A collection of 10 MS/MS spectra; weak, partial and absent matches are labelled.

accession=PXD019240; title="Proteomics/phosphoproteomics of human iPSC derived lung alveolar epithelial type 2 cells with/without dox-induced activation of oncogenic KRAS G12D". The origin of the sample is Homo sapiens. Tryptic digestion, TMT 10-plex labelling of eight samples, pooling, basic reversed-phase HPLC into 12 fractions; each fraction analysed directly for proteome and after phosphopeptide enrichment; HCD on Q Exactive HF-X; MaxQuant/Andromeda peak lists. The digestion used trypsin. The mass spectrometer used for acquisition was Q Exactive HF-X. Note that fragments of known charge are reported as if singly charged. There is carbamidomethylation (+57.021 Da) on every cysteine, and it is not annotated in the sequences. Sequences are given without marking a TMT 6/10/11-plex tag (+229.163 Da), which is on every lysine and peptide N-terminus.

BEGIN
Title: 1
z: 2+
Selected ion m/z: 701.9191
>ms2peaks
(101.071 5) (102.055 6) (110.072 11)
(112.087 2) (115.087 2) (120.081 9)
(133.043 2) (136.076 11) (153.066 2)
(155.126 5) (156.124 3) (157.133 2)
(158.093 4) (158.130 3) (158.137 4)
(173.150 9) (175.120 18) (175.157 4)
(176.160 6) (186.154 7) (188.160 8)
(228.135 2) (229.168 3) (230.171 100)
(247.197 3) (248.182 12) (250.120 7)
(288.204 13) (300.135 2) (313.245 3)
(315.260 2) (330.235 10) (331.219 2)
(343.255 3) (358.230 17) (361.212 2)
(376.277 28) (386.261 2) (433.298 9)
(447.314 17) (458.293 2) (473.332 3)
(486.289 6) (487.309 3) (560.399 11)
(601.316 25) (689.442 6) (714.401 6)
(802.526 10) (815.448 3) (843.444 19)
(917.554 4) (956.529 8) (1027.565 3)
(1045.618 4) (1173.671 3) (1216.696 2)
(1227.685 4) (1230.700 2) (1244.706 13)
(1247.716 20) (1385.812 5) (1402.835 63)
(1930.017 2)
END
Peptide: QQDLEIAK, probability 0.99
Chemical formula: C56[13C]8H109N13[15N]2O19
Precursor error: +0.2 ppm
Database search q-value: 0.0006
Observed mass: 1401.824 Da
Peak identities: 101.071 imm. Q | 102.055 imm. E | 230.171 cleaved tag | 330.235 a1 | 358.230 b1 | 376.277 y1 | 447.314 y2 | 458.293 a2 | 486.289 b2 | 560.399 y3 | 601.316 b3 | 689.442 y4 | 714.401 b4 | 802.526 y5 | 815.448 a5 | 843.444 b5 | 917.554 y6 | 956.529 b6 | 1027.565 b7 | 1045.618 y7 | 1402.835 precursor

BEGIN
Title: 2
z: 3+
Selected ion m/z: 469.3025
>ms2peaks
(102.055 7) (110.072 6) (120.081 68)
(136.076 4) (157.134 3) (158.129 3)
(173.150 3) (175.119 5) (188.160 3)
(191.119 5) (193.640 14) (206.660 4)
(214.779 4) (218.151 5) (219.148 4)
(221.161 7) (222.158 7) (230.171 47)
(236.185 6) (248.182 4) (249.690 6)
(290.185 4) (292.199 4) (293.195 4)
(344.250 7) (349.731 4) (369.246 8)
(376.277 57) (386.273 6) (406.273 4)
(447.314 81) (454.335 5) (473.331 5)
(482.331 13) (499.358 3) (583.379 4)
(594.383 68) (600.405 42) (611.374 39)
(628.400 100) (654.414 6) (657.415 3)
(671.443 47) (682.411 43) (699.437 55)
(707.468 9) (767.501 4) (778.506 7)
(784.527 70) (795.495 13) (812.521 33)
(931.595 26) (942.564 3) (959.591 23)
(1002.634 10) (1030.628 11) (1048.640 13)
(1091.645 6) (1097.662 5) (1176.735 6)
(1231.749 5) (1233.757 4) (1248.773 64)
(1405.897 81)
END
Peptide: RIEAIFAK, probability 0.99
Chemical formula: C60[13C]8H114N14[15N]2O15
Precursor error: -0.1 ppm
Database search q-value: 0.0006
Observed mass: 1404.886 Da
Peak identities: 102.055 imm. E | 120.081 imm. F | 193.640 b1++ | 230.171 cleaved tag | 376.277 y1 | 386.273 b1 | 447.314 y2 | 482.331 b2-NH3 | 499.358 b2 | 594.383 y3 | 600.405 a3 | 611.374 b3-NH3 | 628.400 b3 | 671.443 a4 | 682.411 b4-NH3 | 699.437 b4 | 707.468 y4 | 778.506 y5 | 784.527 a5 | 795.495 b5-NH3 | 812.521 b5 | 931.595 a6 | 942.564 b6-NH3 | 959.591 b6 | 1002.634 a7 | 1030.628 b7 | 1405.897 precursor

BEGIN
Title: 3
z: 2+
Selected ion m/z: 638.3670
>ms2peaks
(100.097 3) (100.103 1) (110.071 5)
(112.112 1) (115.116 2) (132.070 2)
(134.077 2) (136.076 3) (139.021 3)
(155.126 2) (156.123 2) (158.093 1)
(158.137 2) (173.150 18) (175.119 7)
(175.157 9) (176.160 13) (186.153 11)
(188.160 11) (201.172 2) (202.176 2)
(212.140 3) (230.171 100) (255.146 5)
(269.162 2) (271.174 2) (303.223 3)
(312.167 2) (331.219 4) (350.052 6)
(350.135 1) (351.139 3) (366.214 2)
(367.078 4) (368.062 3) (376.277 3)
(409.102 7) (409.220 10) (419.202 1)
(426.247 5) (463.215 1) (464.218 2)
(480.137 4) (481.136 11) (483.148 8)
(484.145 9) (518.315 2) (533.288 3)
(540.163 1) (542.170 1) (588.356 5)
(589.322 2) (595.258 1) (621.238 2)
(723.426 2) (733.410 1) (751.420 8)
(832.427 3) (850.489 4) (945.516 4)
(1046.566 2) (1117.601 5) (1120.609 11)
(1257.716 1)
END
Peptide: TIGSYVPGPR, probability 0.99
Chemical formula: C55[13C]4H95N14[15N]O16
Precursor error: +0.7 ppm
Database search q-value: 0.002
Observed mass: 1274.719 Da
Peak identities: 136.076 imm. Y | 158.093 y1-NH3 | 175.119 y1 | 230.171 cleaved tag | 255.146 y2-NH3 | 303.223 a1 | 312.167 y3-NH3 | 331.219 b1 | 409.220 y4-NH3 | 426.247 y4 | 588.356 b4 | 723.426 a5 | 733.410 b5-H2O | 751.420 b5 | 832.427 y8 | 850.489 b6 | 945.516 y9

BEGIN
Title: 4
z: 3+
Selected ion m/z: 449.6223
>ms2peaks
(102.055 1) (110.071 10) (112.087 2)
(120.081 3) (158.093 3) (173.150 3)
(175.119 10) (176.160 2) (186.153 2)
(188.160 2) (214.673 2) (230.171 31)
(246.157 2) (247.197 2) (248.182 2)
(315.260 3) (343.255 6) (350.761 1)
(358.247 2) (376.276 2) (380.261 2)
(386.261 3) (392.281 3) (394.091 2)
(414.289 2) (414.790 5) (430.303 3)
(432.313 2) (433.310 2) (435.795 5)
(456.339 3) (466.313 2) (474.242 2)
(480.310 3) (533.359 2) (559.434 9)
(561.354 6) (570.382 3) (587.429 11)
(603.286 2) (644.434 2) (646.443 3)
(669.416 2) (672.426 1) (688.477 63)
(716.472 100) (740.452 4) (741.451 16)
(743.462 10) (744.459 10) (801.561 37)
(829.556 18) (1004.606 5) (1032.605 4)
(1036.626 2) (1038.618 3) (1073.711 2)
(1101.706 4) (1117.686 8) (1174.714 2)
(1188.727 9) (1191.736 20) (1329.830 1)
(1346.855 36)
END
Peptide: LLNSSKAR, probability 0.90
Chemical formula: C53[13C]8H109N15[15N]2O16
Precursor error: +0.3 ppm
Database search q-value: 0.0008
Observed mass: 1345.845 Da
Peak identities: 112.087 imm. R-NH3 | 158.093 y1-NH3 | 175.119 y1 | 230.171 cleaved tag | 246.157 y2 | 315.260 a1 | 343.255 b1 | 456.339 b2 | 570.382 b3 | 1004.606 y7 | 1073.711 a6 | 1101.706 b6 | 1346.855 precursor

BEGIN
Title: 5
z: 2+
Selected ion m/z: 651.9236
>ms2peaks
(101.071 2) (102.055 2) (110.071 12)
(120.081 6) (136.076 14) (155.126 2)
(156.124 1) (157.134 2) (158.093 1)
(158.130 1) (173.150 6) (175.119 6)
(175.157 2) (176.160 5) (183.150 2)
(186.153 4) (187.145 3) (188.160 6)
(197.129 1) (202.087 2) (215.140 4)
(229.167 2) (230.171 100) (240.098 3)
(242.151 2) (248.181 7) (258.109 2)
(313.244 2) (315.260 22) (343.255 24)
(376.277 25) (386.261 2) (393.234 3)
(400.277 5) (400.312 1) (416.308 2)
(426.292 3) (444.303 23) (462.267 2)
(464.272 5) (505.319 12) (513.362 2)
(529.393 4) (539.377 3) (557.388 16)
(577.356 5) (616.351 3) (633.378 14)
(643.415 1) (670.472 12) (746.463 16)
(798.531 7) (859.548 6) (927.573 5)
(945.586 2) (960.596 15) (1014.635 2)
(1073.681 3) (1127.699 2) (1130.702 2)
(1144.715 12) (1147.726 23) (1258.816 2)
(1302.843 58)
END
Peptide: ITILQEK, probability 0.99
Chemical formula: C54[13C]8H109N11[15N]2O16
Precursor error: +0.2 ppm
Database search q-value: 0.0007
Observed mass: 1301.833 Da
Peak identities: 101.071 imm. Q | 102.055 imm. E | 230.171 cleaved tag | 315.260 a1 | 343.255 b1 | 376.277 y1 | 416.308 a2 | 426.292 b2-H2O | 444.303 b2 | 505.319 y2 | 529.393 a3 | 539.377 b3-H2O | 557.388 b3 | 616.351 y3-NH3 | 633.378 y3 | 643.415 precursor-NH3++ | 670.472 b4 | 746.463 y4 | 798.531 b5 | 859.548 y5 | 927.573 b6 | 960.596 y6 | 1302.843 precursor

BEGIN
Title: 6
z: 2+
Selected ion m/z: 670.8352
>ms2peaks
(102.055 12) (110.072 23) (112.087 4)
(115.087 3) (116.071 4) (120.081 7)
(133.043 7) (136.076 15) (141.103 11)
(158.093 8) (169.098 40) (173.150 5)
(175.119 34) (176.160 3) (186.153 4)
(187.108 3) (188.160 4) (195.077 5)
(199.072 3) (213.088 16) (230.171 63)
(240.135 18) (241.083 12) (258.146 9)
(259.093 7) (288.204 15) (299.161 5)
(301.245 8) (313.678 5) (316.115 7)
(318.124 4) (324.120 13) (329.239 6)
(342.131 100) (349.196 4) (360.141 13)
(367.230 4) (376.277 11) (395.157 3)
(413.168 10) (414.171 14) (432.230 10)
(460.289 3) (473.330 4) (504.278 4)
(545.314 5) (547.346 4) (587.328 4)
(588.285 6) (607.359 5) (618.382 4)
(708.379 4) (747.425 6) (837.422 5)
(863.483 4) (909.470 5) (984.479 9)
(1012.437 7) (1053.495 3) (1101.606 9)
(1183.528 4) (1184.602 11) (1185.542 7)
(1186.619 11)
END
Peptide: VFAAECVCR, probability 0.80; or VFAADCLCR, probability 0.10
More than one sequence is compatible with the scan.
Observed mass: 1339.656 Da
Peak identities, taking the likeliest candidate: 102.055 imm. E | 112.087 imm. R-NH3 | 120.081 imm. F | 133.043 imm. C(cam) | 158.093 y1-NH3 | 175.119 y1 | 230.171 cleaved tag | 301.245 a1 | 318.124 y2-NH3 | 329.239 b1 | 547.346 b3 | 618.382 b4 | 747.425 b5 | 1012.437 y8

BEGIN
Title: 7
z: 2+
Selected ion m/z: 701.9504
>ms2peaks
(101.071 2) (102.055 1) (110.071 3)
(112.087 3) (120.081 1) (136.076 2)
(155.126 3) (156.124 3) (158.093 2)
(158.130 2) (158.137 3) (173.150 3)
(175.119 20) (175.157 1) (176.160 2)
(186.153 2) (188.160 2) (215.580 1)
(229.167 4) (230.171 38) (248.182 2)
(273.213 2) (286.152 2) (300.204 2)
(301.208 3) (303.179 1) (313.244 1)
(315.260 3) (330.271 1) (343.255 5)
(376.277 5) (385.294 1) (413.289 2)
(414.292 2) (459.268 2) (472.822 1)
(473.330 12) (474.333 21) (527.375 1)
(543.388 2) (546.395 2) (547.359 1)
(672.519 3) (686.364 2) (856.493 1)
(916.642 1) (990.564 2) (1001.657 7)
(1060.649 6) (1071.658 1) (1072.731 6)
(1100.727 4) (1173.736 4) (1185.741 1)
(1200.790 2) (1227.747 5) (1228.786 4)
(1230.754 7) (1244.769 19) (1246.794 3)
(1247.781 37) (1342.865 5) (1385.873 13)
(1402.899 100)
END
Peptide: LKPFGVQR, probability 0.95
Chemical formula: C60[13C]8H113N15[15N]2O14
Precursor error: +0.0 ppm
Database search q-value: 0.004
Observed mass: 1401.886 Da
Peak identities: 101.071 imm. Q | 112.087 imm. R-NH3 | 120.081 imm. F | 158.093 y1-NH3 | 175.119 y1 | 230.171 cleaved tag | 286.152 y2-NH3 | 303.179 y2 | 315.260 a1 | 343.255 b1 | 459.268 y4 | 472.822 b4++ | 672.519 a2 | 686.364 y6-NH3 | 1001.657 b5 | 1060.649 y7 | 1072.731 a6 | 1100.727 b6 | 1200.790 a7 | 1228.786 b7 | 1402.899 precursor

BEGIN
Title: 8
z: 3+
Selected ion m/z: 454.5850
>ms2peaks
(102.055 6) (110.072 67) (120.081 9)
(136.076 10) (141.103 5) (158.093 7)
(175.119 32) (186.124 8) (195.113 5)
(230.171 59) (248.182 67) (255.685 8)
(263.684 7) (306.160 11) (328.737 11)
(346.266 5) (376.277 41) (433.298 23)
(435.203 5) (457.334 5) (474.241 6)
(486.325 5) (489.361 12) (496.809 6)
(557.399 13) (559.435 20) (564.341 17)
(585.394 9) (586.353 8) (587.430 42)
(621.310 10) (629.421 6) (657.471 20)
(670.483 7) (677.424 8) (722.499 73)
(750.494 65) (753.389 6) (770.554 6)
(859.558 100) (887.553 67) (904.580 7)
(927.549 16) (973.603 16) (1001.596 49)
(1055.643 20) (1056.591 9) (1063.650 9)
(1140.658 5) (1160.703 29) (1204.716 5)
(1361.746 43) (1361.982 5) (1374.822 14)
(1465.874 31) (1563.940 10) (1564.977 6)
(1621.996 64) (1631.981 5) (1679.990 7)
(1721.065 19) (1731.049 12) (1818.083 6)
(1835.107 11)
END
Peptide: RAEILDEMR, probability 0.90
Chemical formula: C54[13C]4H101N16[15N]O18S
Precursor error: -0.3 ppm
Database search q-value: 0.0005
Observed mass: 1360.733 Da
Peak identities: 102.055 imm. E | 158.093 y1-NH3 | 175.119 y1 | 230.171 cleaved tag | 306.160 y2 | 435.203 y3 | 586.353 b3 | 927.549 b6 | 1056.591 b7 | 1361.746 precursor

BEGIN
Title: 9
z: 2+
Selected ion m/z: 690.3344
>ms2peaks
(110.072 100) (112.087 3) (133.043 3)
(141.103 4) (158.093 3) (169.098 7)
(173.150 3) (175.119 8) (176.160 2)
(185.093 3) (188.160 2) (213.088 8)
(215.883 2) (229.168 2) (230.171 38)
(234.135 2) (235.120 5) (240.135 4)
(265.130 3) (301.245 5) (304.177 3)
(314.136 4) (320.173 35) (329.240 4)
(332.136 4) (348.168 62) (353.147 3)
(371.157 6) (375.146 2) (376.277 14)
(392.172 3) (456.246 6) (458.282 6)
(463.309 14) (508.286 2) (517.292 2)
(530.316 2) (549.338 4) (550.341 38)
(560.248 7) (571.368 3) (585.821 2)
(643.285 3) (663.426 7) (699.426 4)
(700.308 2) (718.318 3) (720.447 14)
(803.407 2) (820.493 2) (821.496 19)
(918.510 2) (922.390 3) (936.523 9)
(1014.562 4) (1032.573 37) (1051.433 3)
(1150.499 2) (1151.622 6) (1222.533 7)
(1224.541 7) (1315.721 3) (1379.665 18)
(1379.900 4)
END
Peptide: VELQCECGR, probability 0.90
Chemical formula: C52[13C]4H95N16[15N]O19S2
Precursor error: +0.5 ppm
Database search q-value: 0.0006
Observed mass: 1378.654 Da
Peak identities: 112.087 imm. R-NH3 | 133.043 imm. C(cam) | 158.093 y1-NH3 | 175.119 y1 | 230.171 cleaved tag | 301.245 a1 | 329.240 b1 | 375.146 y3-NH3 | 392.172 y3 | 458.282 b2 | 571.368 b3 | 699.426 b4 | 922.390 y7 | 1051.433 y8 | 1379.665 precursor

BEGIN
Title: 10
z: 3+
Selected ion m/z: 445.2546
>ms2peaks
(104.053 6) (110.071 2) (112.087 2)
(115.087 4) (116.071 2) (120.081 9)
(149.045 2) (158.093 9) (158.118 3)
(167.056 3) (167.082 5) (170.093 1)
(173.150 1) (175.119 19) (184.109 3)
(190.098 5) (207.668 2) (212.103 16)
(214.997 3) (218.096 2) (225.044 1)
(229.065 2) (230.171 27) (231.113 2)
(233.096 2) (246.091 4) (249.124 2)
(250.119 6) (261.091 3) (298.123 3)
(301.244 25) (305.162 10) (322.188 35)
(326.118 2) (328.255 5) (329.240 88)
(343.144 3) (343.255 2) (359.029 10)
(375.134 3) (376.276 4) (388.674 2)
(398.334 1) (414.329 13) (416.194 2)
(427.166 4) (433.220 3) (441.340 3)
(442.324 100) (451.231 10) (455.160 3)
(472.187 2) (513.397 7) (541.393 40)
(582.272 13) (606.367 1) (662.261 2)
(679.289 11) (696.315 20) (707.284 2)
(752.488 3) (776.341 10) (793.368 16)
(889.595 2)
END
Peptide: VIVPNMEFR, probability 0.99
Chemical formula: C58[13C]4H101N14[15N]O15S
Precursor error: -0.5 ppm
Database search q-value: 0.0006
Observed mass: 1332.742 Da
Peak identities: 104.053 imm. M | 112.087 imm. R-NH3 | 120.081 imm. F | 158.093 y1-NH3 | 175.119 y1 | 184.109 internal-PN-CO | 212.103 internal-PN | 218.096 internal-NM-CO | 230.171 cleaved tag | 233.096 internal-ME-CO | 246.091 internal-NM | 261.091 internal-ME | 301.244 a1 | 305.162 y2-NH3 | 322.188 y2 | 329.240 b1 | 343.144 internal-PNM | 375.134 internal-NME | 388.674 y6-NH3++ | 414.329 a2 | 433.220 y3-H2O | 442.324 b2 | 451.231 y3 | 472.187 internal-PNME | 513.397 a3 | 541.393 b3 | 582.272 y4 | 679.289 y5-NH3 | 696.315 y5 | 752.488 b5 | 776.341 y6-NH3 | 793.368 y6